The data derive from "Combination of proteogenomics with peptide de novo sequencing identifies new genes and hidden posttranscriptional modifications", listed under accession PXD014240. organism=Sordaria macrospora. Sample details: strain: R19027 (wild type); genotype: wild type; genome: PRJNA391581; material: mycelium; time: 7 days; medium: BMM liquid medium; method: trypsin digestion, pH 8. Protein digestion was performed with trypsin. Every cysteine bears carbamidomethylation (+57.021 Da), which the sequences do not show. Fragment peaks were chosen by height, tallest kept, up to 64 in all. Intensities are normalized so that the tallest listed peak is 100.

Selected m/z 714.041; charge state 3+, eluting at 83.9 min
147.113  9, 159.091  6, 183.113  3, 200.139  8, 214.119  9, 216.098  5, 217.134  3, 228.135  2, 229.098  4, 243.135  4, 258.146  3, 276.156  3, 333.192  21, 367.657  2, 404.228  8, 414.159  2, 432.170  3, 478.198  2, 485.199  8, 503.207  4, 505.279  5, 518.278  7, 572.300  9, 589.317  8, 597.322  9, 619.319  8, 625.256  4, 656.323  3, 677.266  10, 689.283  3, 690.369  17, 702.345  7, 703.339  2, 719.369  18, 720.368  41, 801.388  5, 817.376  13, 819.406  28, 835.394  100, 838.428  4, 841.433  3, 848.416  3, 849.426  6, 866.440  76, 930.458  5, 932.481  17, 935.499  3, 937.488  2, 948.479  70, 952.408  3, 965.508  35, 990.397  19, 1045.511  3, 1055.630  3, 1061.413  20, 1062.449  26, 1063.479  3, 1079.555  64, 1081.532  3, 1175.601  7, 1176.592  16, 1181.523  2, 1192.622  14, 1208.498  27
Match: KLTNDFFVNLLDTNTAWK 0.99
PTMs: none; Monoisotopic mass: 2139.1001 Da; Intensity explained: 65%; Backbone bonds with an ion: 13 of 17; Neutral mass: 2139.101 Da
Peak annotations: y1 147.113; y2 333.192; y3 404.228; y4 505.279; y5 619.319; y6 720.368; y7 835.394; y8 948.479; y10 1175.601; b5 572.300; b6 719.369; b7 866.440; b8 965.508; b9 1079.555; b10 1192.622; y6-NH3 703.339; y7-H2O 817.376; y8-H2O 930.458; b6-NH3 702.345; internal NL-CO 200.139; internal VN 214.119; internal TN 216.098; internal NL 228.135; internal DTNT 432.170; imm. W 159.091